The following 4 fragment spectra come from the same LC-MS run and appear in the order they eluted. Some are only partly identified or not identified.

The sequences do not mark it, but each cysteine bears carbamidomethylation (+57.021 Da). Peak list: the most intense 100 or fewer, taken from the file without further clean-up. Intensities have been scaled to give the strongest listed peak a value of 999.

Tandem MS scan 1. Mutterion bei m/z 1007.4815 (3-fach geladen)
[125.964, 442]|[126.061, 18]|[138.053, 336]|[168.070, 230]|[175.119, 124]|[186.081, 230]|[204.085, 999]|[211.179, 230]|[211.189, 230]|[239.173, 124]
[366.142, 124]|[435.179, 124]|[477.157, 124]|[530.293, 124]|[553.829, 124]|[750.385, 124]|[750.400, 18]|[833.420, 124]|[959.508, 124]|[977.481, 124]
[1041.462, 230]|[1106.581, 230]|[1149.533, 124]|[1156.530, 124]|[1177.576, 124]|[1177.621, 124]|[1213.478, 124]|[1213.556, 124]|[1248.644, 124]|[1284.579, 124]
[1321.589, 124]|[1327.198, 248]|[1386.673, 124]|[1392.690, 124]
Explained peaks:
175.119 → y1+ +R
530.293 → y4+ +NQI
750.385 → y6+ +GY
1041.462 → y9+ +GSM[Oxidation]
1156.530 → y10+ +D
1213.556 → y11+ +G
1284.579 → y12+ +A
239.173 → b2+ +[Delta:H(2)C(2)]-LV
959.508 → b9+
1106.581 → b10+ +F
1177.621 → b11+ +A
1248.644 → b12+ +A
833.420 → y7-CH4SO+
977.481 → y9-CH4SO+
1149.533 → y11-CH4SO+
211.179 → a2+
Rank 1: [Delta:H(2)C(2)]-LVNANNHGLFAATSGAATAGDGSM[Oxidation]GYNQIR
Probability correct: 35%

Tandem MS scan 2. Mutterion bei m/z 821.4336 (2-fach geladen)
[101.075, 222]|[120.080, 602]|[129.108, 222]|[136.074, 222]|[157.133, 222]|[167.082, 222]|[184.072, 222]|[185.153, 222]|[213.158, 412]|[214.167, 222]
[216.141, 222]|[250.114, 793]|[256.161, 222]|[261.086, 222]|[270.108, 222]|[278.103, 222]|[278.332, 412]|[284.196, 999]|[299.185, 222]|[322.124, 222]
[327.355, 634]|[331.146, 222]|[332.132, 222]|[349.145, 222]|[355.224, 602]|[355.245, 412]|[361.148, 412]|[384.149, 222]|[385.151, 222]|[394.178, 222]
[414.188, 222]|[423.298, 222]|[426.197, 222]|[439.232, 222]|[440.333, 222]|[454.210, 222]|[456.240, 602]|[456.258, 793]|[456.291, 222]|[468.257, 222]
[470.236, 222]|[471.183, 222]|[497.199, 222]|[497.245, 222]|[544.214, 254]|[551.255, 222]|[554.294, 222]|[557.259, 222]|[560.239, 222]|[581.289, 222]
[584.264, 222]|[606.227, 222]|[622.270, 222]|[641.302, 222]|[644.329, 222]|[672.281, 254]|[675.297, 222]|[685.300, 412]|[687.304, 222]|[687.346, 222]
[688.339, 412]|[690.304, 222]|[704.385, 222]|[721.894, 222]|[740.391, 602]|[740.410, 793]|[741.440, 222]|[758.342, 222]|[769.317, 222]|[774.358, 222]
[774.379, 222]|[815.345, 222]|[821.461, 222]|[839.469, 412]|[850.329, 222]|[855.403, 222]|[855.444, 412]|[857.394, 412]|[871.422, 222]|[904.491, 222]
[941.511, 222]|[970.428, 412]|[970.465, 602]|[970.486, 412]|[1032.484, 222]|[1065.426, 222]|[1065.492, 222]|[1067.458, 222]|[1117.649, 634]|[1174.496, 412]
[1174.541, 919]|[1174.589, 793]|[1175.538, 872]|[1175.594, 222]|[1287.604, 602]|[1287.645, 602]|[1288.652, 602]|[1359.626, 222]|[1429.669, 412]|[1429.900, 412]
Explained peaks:
456.258 → y4+
740.410 → y7+ +GIN
855.444 → y8+ +N[Deamidated]
970.465 → y9+ +D
1174.541 → y11+ +GF
1287.645 → y12+ +L
644.329 → y12++
1429.669 → y14+ +AA
213.158 → b2+ +VI
284.196 → b3+ +A
355.224 → b4+ +A
439.232 → y4-NH3+
941.511 → b10-H2O+
120.080 → immonium F
1175.538 → y11+ isotope
1288.652 → y12+ isotope
Rank 1: VIAALGFDN[Deamidated]GINPPSR
Probability correct: 98%

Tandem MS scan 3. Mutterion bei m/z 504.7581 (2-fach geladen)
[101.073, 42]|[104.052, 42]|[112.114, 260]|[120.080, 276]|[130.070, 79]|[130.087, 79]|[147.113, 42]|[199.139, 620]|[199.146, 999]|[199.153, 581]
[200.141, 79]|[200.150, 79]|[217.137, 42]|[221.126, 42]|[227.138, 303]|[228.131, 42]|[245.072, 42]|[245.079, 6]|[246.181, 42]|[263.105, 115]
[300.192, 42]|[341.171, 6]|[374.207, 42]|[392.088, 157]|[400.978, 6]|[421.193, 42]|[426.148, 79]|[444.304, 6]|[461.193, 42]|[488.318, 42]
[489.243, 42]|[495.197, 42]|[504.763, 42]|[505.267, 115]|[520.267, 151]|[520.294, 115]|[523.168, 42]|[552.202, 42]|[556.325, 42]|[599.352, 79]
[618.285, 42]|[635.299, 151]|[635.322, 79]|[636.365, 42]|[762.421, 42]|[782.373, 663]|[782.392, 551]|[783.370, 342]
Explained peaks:
147.113 → y1+ +K
520.267 → y4+ +EML
635.299 → y5+ +D
782.373 → y6+ +F
227.138 → b2+ +[Delta:H(2)C(2)]-SL
374.207 → b3+ +F
489.243 → b4+ +D
618.285 → b5+ +E
130.087 → y1-NH3+
199.146 → a2+
504.763 → precursor++
245.079 → int. DE
263.105 → int. FD
104.052 → immonium M
120.080 → immonium F
200.150 → a2+ isotope
783.370 → y6+ isotope
Rank 1: [Delta:H(2)C(2)]-SLFDEMLK
Probability correct: 80%

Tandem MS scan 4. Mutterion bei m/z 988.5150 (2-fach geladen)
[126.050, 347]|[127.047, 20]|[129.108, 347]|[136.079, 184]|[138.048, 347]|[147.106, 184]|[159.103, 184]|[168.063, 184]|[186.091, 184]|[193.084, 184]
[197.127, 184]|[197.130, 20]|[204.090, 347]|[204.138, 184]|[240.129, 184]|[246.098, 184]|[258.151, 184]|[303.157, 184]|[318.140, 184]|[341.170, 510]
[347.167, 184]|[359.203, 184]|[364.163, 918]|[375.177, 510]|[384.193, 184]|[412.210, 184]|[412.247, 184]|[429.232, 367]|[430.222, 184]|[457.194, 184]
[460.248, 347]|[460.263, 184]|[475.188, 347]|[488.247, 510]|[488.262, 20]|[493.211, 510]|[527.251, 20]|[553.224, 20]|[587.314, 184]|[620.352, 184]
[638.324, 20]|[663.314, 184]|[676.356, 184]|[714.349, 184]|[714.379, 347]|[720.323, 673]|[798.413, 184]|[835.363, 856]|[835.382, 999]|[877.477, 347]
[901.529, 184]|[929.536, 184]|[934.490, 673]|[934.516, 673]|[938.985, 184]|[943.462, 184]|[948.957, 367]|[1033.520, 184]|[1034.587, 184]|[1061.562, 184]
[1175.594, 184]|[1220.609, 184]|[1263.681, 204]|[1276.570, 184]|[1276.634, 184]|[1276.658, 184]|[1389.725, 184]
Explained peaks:
204.138 → y2+ +GK
364.163 → y3+ +C
493.211 → y4+ +E
663.314 → y6+ +GI
720.323 → y7+ +G
835.363 → y8+ +N[Deamidated]
1061.562 → y10+ +II
1175.594 → y11+ +N
1276.634 → y12+ +T
1389.725 → y13+ +I
938.985 → y18++
197.127 → b2+ +VP
587.314 → b6+
475.188 → y4-H2O+
488.247 → int. PGYGL
136.079 → immonium Y
Rank 1: VPGYGLITNIIN[Deamidated]GGIECGK
Probability correct: 99%

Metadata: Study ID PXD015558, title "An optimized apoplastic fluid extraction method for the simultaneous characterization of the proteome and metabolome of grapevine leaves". Sample from Vitis vinifera. Sample conditions: material: leaf apoplastic fluid; extract: apoplastic proteins, methanol/ammonium acetate precipitated, in-gel trypsin digest. Enzymatic digestion was performed using trypsin. The instrument in this experiment was TripleTOF 6600.